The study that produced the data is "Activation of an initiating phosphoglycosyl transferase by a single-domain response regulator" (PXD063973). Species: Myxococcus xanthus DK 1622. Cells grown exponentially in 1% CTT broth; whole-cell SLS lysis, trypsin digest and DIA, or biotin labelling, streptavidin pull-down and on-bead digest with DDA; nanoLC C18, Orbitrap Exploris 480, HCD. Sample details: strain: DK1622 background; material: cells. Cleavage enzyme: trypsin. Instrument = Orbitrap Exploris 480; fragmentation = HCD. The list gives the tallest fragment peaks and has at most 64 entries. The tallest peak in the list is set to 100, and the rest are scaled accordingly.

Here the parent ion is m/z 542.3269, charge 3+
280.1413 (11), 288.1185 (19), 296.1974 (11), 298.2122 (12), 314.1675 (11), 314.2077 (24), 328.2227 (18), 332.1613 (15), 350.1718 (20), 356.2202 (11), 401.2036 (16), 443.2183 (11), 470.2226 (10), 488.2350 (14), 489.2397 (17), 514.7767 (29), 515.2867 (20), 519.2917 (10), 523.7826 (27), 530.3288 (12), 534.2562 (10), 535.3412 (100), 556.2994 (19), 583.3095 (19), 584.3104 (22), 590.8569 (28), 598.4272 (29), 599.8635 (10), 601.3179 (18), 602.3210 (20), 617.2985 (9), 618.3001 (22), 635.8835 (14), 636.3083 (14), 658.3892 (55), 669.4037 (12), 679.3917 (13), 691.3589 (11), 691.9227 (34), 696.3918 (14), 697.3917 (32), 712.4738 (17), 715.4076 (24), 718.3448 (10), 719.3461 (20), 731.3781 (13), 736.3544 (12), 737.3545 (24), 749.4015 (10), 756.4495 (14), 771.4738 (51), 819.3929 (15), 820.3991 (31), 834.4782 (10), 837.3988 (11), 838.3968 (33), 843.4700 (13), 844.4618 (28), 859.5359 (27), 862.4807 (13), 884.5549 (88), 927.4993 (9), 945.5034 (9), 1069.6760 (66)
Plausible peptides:
1) LELAEPLFNPLLKK, 0.99
Elemental formula: C78H129N17O20
Monoisotopic mass: 1623.9600 Da
Precursor error: -0.7 ppm
Backbone bonds with an ion: 8 of 13
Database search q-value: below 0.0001
From protein: Tryptophan 2,3-dioxygenase (MXAN_0731, Q1DEC6)
Precursor neutral mass: 1623.959 Da
Fragment matches: a3 at 328.22, b3 at 356.22, y9^2+ at 535.34, b5 at 556.30, y10-H2O^2+ at 590.86, y5 at 598.43, y10^2+ at 599.86, y12^2+ at 691.92, y6 at 712.47, y13^2+ at 756.45, y7 at 859.54, y9 at 1069.68
Looks chimeric with: TVLLQELIR (2+), giving b3 at 314.21, y4 at 530.33, y5 at 658.39, y6 at 771.47, y7 at 884.55